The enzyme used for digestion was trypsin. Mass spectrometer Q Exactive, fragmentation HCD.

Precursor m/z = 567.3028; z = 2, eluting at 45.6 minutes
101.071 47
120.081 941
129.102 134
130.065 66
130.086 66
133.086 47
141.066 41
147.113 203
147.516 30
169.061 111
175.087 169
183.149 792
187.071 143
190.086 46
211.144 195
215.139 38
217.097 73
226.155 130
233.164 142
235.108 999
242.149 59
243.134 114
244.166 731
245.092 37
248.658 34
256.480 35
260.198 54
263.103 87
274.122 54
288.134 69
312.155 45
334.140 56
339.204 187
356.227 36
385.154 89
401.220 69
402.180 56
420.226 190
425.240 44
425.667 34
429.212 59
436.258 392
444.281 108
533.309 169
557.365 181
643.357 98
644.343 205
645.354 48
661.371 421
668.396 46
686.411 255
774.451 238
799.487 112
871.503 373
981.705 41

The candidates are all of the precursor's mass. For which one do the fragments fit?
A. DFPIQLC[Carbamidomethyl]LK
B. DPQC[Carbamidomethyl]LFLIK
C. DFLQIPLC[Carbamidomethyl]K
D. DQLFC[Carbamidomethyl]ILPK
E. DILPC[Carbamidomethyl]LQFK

The answer is DFPIQLC[Carbamidomethyl]LK, option A. Ion matches (b and y): 9 for A, 2 for B, 5 for C, 2 for D and 1 for E.

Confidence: secure
What each peak is:
| m/z | ion |
|---|---|
| 235.108 | a2 |
| 120.081 | imm F |
| 183.149 | internal PI-CO |
| 661.371 | y5 |
| 436.258 | y7++ |
| 871.503 | y7 |
| 774.451 | y6 |
| 644.343 | y5-NH3 |
| 147.113 | y1 |
| 211.144 | internal PI |
| 420.226 | y3 |
| 339.204 | internal PIQ |
| 533.309 | y4 |
| 129.102 | y1-H2O |
| 263.103 | b2 |
| 130.086 | y1-NH3 |
| 242.149 | internal IQ |
| 402.180 | internal QLC[Carbamidomethyl] |
| 274.122 | internal LC[Carbamidomethyl] |
| 260.198 | y2 |
| 101.071 | imm Q |
| 245.092 | b2-H2O |